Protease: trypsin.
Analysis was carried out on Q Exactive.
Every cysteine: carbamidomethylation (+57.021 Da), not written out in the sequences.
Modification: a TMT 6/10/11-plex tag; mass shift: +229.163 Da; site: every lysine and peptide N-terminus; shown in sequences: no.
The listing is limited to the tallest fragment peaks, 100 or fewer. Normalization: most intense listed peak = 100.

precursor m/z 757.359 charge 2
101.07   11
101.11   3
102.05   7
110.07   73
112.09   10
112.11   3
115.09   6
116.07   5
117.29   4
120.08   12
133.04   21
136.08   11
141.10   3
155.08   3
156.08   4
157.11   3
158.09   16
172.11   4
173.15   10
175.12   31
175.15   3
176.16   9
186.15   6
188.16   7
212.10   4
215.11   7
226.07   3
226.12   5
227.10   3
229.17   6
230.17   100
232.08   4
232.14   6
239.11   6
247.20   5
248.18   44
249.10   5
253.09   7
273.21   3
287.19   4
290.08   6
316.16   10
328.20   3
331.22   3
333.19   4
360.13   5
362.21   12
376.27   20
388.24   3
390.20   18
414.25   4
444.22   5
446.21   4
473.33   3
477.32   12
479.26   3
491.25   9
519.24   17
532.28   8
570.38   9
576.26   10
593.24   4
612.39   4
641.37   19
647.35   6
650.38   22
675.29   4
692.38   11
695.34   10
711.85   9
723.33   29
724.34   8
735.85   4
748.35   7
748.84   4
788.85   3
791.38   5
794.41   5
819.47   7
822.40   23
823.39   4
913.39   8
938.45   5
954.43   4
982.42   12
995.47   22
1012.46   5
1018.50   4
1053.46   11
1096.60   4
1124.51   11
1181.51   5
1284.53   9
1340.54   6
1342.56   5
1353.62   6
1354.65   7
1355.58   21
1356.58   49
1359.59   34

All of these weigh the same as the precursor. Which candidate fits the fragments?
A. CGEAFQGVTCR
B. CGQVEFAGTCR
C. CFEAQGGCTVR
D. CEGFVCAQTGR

Option D, CEGFVCAQTGR. Count the b and y ions that match: 5 for A, 3 for B, 3 for C and 16 for D.

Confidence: confident
Fragment assignments: 101.07 [immonium Q], 102.05 [immonium E], 112.09 [immonium R-NH3], 120.08 [immonium F], 133.04 [immonium C(cam)], 157.11 [y1-H2O], 158.09 [y1-NH3], 175.12 [y1], 215.11 [y2-NH3], 230.17 [tag ion], 232.14 [y2], 316.16 [y3-NH3], 333.19 [y3], 360.13 [int CAQ], 362.21 [a1], 390.20 [b1], 444.22 [y4-NH3], 491.25 [a2], 519.24 [b2], 532.28 [y5], 576.26 [b3], 675.29 [y6-NH3], 695.34 [a4], 723.33 [b4], 748.35 [p-H2O^2], 748.84 [p-NH3^2], 791.38 [y7], 822.40 [b5], 938.45 [y8], 954.43 [a6], 982.42 [b6], 995.47 [y9], 1053.46 [b7], 1124.51 [y10], 1181.51 [b8]